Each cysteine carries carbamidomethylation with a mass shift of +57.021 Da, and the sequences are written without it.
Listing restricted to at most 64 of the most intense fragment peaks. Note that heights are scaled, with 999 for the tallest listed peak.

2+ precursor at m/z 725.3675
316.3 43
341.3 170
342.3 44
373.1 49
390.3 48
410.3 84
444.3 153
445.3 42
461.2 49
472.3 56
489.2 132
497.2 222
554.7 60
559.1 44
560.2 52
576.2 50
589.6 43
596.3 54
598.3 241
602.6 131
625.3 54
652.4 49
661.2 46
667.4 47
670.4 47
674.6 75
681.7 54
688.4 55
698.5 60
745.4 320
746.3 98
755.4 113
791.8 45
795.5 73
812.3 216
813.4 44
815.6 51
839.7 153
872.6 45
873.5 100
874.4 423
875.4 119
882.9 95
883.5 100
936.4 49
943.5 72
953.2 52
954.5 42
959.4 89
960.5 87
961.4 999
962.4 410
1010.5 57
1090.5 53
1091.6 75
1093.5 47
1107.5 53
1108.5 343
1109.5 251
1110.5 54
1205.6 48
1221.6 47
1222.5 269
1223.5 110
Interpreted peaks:
- 341.3: y2
- 497.2: y4
- 598.3: y5
- 745.4: y6
- 874.4: y7
- 961.4: y8
- 1108.5: y9
- 554.7: y9²⁺
- 1222.5: y10
- 489.2: b5
- 576.2: b6
- 1010.5: b10
- 1090.5: y9-H2O
- 1205.6: y10-NH3
- 559.1: b6-NH3
- 936.4: b9-NH3
- 461.2: a5
- 746.3: y6+i
- 875.4: y7+i
- 962.4: y8+i
- 1223.5: y10+i
Rank 1: AGVNFSEFTGVWK[+8.0142]
How sure: high
Modifications: a heavy SILAC label on K13
Molecular formula: C62[13C]6H96N14[15N]2O19
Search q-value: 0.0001
Source protein: Programmed cell death protein 6 (PDCD6, O75340)
Location: 78-90
Protein's organism: Homo sapiens

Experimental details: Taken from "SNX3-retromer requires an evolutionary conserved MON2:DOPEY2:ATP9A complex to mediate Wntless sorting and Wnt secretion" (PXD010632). The biological material was derived from Homo sapiens. Recorded for this sample: strain: RPE-1; material: cell lysate; extract: GFP nanotrap immunoprecipitation; silac channels: GFP (light), GFP-SNX3 (medium), GFP-SNX12 (heavy). The peptides result from digestion with trypsin. Note that the data were acquired on LTQ Orbitrap Velos with CID fragmentation. Expect fragment mass errors of up to 0.5 m/z.